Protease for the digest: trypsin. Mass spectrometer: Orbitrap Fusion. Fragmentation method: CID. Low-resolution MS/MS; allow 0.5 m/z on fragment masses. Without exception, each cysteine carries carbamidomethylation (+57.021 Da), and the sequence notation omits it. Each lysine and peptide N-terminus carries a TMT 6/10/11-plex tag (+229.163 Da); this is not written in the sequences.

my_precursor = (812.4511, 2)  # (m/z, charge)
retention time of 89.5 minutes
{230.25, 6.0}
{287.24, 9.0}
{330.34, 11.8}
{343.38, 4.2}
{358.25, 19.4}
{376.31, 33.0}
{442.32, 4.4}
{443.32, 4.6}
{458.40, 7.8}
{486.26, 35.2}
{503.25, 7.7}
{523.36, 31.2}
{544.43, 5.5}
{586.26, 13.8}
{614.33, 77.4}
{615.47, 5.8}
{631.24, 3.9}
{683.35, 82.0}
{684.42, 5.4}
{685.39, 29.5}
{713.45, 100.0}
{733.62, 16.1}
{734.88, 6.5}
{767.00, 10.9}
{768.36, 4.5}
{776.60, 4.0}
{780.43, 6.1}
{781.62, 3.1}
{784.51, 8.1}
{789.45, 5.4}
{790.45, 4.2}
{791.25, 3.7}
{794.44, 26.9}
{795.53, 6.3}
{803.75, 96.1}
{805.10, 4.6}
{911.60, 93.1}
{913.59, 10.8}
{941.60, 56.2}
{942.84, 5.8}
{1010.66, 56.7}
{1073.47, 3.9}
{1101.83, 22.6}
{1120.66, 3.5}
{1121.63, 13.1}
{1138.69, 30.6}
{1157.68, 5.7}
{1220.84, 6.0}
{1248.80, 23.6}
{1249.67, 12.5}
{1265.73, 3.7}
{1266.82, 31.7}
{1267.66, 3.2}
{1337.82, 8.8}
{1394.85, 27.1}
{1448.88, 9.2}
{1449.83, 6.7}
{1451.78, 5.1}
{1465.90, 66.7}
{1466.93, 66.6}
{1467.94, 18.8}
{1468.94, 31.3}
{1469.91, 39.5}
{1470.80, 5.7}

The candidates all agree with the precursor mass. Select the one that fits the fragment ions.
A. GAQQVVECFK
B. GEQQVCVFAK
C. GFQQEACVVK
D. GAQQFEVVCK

A, i.e. GAQQVVECFK.

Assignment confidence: 99%
Matched peaks:
- b5, 713.45
- precursor-18^2, 803.75
- y5, 911.60
- y3, 683.35
- b4, 614.33
- y6, 1010.66
- b7, 941.60
- b3, 486.26
- y1, 376.31
- y8, 1266.82
- y2, 523.36
- y7, 1138.69
- a5, 685.39
- b6-18 or y4-18, 794.44
- b9 or y8-18, 1248.80
- b8, 1101.83
- b2, 358.25
- a4, 586.26
- y7-17, 1121.63
- a2, 330.34
- a7, 913.59
- b1, 287.24
- y9, 1337.82
- a6, 784.51
- a3, 458.40
- b4 iso1, 615.47
- y3 iso1, 684.42
- y7-18, 1120.66
- y8 iso1, 1267.66